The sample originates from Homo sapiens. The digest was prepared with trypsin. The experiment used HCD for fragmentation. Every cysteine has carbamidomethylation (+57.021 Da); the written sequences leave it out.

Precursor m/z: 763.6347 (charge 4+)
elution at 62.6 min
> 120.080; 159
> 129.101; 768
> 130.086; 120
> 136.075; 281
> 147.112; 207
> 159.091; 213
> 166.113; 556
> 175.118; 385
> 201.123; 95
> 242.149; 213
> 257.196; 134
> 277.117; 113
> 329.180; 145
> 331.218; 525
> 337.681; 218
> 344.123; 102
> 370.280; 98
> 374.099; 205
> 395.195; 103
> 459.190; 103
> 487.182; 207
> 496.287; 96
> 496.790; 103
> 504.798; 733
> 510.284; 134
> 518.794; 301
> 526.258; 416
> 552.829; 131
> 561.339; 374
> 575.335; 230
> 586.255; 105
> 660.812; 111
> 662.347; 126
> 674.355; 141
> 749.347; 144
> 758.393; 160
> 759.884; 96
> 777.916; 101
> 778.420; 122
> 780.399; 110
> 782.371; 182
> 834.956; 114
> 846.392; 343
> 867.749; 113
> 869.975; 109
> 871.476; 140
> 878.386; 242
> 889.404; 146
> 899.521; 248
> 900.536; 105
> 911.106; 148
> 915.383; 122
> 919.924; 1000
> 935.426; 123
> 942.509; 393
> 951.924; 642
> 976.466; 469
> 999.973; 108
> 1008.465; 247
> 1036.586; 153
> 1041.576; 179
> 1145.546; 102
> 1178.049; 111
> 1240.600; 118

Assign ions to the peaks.
| m/z | ion |
|---|---|
| 919.924 | y15-CH4SO++ |
| 129.101 | b2++ |
| 951.924 | y15++ |
| 166.113 | y2++ |
| 331.218 | y2 |
| 976.466 | y16-CH4SO++ |
| 526.258 | y8++ |
| 175.118 | y1 |
| 846.392 | y14-CH4SO++ |
| 518.794 | b9++ |
| 136.075 | imm(Y) |
| 899.521 | b8 |
| 1008.465 | y16++ |
| 878.386 | y14++ |
| 575.335 | b10++ |
| 337.681 | y5++ |
| 242.149 | LQ internal |
| 120.080 | imm(F) |
| 1036.586 | b9 |
| 329.180 | LQS internal |
| 749.347 | y12++ |
| 674.355 | y5 |
| 510.284 | b9-NH3++ |
| 257.196 | b2 |
| 935.426 | y7-NH3 |
| 778.420 | b13++ isotope |
| 277.117 | FE internal |
| 869.975 | b15++ |
| 395.195 | y6++ |
| 777.916 | b13++ |
| 370.280 | b3 |
| 201.123 | SL internal |

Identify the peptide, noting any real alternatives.
KKLQSLSNHLFEELAM[Oxidation]DVYDEVDRR, probability 99%

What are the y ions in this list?
y1, y2, y5, y6, y8, y12, y14, y15 and y16.

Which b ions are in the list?
b2, b3, b8, b9, b10, b13 and b15.